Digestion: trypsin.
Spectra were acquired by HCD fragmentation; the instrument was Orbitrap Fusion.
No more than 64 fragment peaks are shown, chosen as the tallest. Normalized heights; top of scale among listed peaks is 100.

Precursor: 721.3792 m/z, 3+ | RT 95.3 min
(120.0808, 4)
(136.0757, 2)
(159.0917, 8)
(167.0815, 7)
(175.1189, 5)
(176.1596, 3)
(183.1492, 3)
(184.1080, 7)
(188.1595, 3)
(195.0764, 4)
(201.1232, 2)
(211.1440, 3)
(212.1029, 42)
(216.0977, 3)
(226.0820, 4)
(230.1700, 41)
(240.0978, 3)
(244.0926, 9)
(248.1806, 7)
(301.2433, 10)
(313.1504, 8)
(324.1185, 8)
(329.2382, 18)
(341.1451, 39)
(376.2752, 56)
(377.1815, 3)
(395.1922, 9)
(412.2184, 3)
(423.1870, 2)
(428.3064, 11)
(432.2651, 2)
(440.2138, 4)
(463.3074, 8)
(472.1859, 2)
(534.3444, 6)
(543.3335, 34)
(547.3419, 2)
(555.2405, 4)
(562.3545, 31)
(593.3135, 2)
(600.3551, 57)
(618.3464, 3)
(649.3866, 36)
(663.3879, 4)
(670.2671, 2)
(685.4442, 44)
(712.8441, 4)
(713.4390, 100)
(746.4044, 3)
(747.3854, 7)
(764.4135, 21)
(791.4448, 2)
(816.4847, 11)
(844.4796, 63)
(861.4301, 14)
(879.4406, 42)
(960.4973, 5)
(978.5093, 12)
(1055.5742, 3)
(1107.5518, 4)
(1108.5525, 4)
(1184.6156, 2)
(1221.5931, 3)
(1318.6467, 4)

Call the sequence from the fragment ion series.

The precursor appears at m/z 721.3792 with charge 3+; its neutral mass is 2161.116 Da.

y ladder, read from the C-terminal end, beginning with water plus a proton (19.018):
y1 376.2752: +357.2574 = K(+229.16)
y2 562.3545: +186.0793 = W
y3 649.3866: +87.0321 = S
y4 764.4135: +115.0269 = D
y5 879.4406: +115.0271 = D
y6 978.5093: +99.0687 = V
y7 1107.5518: +129.0425 = E
y8 1221.5931: +114.0413 = N
y9 1318.6467: +97.0536 = P
Interval from the last y ion to the full peptide (MH+): 843.48 = residues left unassigned

b-ion ladder, read starting at the N-terminus, from a single proton (1.007):
b1 329.2382: +328.2309 = V with the terminal +229.16
b2 428.3064: +99.0682 = V
b3 543.3335: +115.0271 = D
b4 600.3551: +57.0216 = G
b5 713.4390: +113.0839 = L/I
b6 844.4796: +131.0406 = M
b8 1055.5742: +211.0946 = perhaps N + P (order unknown)
b9 1184.6156: +129.0414 = E

(+229.16)-VVDGLMPNEVDDSWK(+229.16) is the matched peptide, and its calculated mass is 2161.113 Da. The mass differences alone cannot distinguish L from I.

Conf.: 99%
Labelled peaks:
- 376.2752: y1+
- 562.3545: y2+
- 649.3866: y3+
- 764.4135: y4+
- 879.4406: y5+
- 978.5093: y6+
- 1107.5518: y7+
- 1221.5931: y8+
- 1318.6467: y9+
- 329.2382: b1+
- 428.3064: b2+
- 543.3335: b3+
- 600.3551: b4+
- 713.4390: b5+
- 844.4796: b6+
- 1055.5742: b8+
- 1184.6156: b9+
- 746.4044: y4-H2O+
- 747.3854: y4-NH3+
- 861.4301: y5-H2O+
- 960.4973: y6-H2O+
- 301.2433: a1+
- 685.4442: a5+
- 816.4847: a6+
- 184.1080: internal PN-CO
- 212.1029: internal PN
- 216.0977: internal NE-CO
- 226.0820: internal NE-H2O
- 244.0926: internal NE
- 341.1451: internal PNE
- 440.2138: internal PNEV
- 472.1859: internal MPNE
- 555.2405: internal PNEVD
- 670.2671: internal PNEVDD
- 159.0917: immonium W
- 230.1700: whole tag
- 1108.5525: y7+ iso1